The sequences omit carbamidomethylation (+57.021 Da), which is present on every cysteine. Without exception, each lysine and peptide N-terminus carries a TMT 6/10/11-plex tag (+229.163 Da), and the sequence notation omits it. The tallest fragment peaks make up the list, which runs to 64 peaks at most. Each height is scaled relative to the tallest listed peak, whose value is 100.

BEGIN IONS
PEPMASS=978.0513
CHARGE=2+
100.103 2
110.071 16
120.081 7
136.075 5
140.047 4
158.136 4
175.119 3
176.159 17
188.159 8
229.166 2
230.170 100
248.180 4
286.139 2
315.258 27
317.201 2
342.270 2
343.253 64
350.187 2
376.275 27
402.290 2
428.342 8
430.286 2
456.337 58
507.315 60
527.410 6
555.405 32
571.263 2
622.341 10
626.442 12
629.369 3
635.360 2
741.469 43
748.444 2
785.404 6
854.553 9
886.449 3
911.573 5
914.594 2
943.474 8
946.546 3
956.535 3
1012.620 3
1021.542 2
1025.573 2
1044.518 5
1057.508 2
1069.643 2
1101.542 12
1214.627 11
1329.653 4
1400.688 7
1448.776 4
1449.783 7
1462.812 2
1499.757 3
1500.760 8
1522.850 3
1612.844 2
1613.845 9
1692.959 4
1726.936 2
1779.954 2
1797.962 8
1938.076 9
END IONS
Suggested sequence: LLVADLGTGTYDMK, probability 0.99
Modified residues: only the fixed ones; Molecular formula: C82[13C]8H149N17[15N]2O26S; Calculated monoisotopic mass: 1954.0851 Da; Precursor mass error: +1.5 ppm; Explained intensity: 78%; Bonds covered: 13 of 13; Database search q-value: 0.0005; Protein match: BBSome complex member BBS1 (NEMVEDRAFT_v1g186039, A7S5W5); Residues: 44-57; Order not shown by the fragments: none
Matched peaks: 376.275 = y1+ | 507.315 = y2+ | 622.341 = y3+ | 785.404 = y4+ | 886.449 = y5+ | 943.474 = y6+ | 1044.518 = y7+ | 1101.542 = y8+ | 1214.627 = y9+ | 1329.653 = y10+ | 1400.688 = y11+ | 1499.757 = y12+ | 1612.844 = y13+ | 343.253 = b1+ | 456.337 = b2+ | 555.405 = b3+ | 626.442 = b4+ | 741.469 = b5+ | 854.553 = b6+ | 911.573 = b7+ | 1012.620 = b8+ | 1069.643 = b9+ | 1448.776 = b12+ | 315.258 = a1+ | 428.342 = a2+ | 527.410 = a3+ | 286.139 = int. VAD | 136.075 = imm(Y) | 230.170 = cleaved tag

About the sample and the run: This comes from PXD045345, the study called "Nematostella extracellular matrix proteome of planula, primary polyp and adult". In terms of species, the sample is from Nematostella vectensis. Sample details: material: decellularized mesoglea (extracellular matrix). For digestion, trypsin was used. The mass spectrometer was Q Exactive.